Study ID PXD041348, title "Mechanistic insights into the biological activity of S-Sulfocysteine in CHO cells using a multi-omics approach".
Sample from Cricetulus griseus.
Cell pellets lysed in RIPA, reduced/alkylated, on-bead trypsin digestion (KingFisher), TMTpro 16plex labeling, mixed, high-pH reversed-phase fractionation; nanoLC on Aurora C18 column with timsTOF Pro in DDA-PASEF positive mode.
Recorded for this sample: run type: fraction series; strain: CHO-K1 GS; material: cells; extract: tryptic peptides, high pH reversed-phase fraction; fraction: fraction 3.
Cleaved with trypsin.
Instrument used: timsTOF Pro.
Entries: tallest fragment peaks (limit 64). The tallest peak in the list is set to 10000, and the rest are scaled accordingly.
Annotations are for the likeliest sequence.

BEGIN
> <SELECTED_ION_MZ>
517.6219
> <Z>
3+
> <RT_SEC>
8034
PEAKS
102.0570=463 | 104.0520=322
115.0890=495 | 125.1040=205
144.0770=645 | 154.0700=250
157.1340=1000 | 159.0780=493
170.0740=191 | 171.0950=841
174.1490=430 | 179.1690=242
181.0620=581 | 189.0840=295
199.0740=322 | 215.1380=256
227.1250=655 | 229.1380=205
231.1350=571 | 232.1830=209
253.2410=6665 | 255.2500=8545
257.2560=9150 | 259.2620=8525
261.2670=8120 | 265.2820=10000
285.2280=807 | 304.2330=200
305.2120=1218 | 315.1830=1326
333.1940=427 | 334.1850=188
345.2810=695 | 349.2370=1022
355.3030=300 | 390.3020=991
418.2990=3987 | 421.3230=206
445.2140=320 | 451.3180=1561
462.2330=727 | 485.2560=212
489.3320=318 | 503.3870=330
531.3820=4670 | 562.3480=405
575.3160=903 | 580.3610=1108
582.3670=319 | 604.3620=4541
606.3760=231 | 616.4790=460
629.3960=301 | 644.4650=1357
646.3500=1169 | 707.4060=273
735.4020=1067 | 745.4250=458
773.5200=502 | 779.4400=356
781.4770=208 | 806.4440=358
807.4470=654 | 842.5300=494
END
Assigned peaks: 333.1940 y3; 462.2330 y4; 575.3160 y5; 646.3500 y6; 745.4250 y7; 418.2990 b1; 489.3320 b2; 604.3620 b3; 735.4020 b4; 806.4440 b5; 315.1830 y3-H2O; 390.3020 a1; 707.4060 a4; 104.0520 immonium M
Top hit: [TMTpro]-LADMAVALESAR, probability 99%
Modifications: a TMTpro tag on the N-terminus | Chemical formula: C60[13C]7H116N16[15N]2O21S | Precursor error: -1.3 ppm | Matched intensity: 18% | Backbone bonds with an ion: 9 of 11 | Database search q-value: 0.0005 | Source protein: Short-chain specific acyl-CoA dehydrogenase, mitochondrial (Acads, G3HI59) | Protein's organism: Cricetulus griseus | Order not shown by the fragments: S10-R12